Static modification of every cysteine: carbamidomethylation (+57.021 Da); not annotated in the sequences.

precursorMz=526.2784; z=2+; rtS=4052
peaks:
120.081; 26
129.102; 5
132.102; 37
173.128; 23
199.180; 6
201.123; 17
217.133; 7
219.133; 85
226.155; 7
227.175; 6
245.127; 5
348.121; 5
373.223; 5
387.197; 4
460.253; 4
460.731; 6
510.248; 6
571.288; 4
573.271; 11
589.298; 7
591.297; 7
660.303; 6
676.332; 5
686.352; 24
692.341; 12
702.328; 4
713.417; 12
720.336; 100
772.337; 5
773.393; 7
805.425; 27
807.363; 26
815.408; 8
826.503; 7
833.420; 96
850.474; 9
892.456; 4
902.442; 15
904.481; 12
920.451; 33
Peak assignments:
* 120.081 = imm. F
* 132.102 = y1
* 201.123 = y2-H2O
* 217.133 = a2
* 219.133 = y2
* 226.155 = int(PK)
* 245.127 = b2
* 348.121 = int(SME)
* 373.223 = b3
* 460.253 = b4
* 460.731 = b8 2+
* 573.271 = int(PKSME)
* 591.297 = b5
* 686.352 = int(PKSMEI)
* 692.341 = a6
* 702.328 = b6-H2O
* 720.336 = b6
* 805.425 = a7
* 815.408 = b7-H2O
* 833.420 = b7
* 892.456 = a8
* 902.442 = b8-H2O
* 904.481 = y8
* 920.451 = b8
Rank 1: FPKSMEISL, confident, 99%
Chemical formula: C48H78N10O14S | Calculated mass: 1050.5420 Da | Error: +0.3 ppm | Explained intensity: 80% | Bonds covered: 8 of 8 | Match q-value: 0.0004 | Protein match: AP-5 complex subunit mu-1 (AP5M1, Q9H0R1) | Residues: 395-403 | Neutral mass: 1050.542 Da

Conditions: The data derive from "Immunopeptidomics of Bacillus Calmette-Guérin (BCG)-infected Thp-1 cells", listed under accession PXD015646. PMA-differentiated THP-1 cells infected with BCG-GFP; lysis, immunoprecipitation with W6/32 (HLA class I), acid elution, RP-HPLC cleanup into two pooled fractions (odd/even); nanoLC-MS/MS on Orbitrap Fusion Lumos, HCD, searched with no enzyme specificity. Conditions of this sample: organism: Homo sapiens infected with Mycobacterium bovis BCG; strain: THP-1; material: macrophage-like cells (PMA-differentiated); treatment: infection with BCG-GFP; extract: HLA class I-bound peptides (W6/32 immunoprecipitation); fraction: pooled odd HPLC fractions. No protease step here; the peptides were measured undigested. The peptides were measured on Orbitrap Fusion Lumos.